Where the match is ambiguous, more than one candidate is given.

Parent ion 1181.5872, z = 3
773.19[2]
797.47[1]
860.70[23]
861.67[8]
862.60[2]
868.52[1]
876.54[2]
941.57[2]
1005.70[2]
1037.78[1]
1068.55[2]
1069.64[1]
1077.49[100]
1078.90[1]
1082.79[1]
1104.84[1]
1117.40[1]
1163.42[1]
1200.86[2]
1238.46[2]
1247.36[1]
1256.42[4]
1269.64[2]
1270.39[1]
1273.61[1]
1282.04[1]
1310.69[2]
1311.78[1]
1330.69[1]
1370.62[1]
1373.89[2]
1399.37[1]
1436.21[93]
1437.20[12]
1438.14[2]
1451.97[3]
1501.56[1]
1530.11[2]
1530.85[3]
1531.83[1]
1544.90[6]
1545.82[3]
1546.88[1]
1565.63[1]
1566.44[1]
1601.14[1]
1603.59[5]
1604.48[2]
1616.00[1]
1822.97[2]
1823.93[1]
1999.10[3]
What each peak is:
1544.90	y14
1256.42	y25++
1451.97	y28++
1530.11	y30++
1530.85	b16
1999.10	b22
1603.59	b34++
1077.49	y22-H2O++ or y22-NH3++
1531.83	b16 isotope
Call: EAAAAAGVYLDRPSSAPSAAAAPHELSLASLSGDYR
Match confidence: fairly high
Other contenders: none
Mods: none | Chemical formula: C153H240N44O53 | Calculated monoisotopic mass: 3541.7437 Da | Mass error: -1.1 ppm | Explained intensity: 40% | Bonds covered: 6 of 35 | Organism: Chlamydomonas reinhardtii

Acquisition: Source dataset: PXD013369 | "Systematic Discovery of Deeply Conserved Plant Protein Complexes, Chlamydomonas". The sample was sourced from Chlamydomonas reinhardtii. Sample conditions: run type: fraction series; strain: UTEX 2337 (cell wall-less); material: whole cells; extract: nuclear extract (CelLytic PN kit); method: size exclusion fractionation (BioSep-SEC-s4000), Orbitrap Fusion; fraction: 27. Cleavage enzyme: trypsin. The fragment scans are low resolution (about ±0.5 m/z).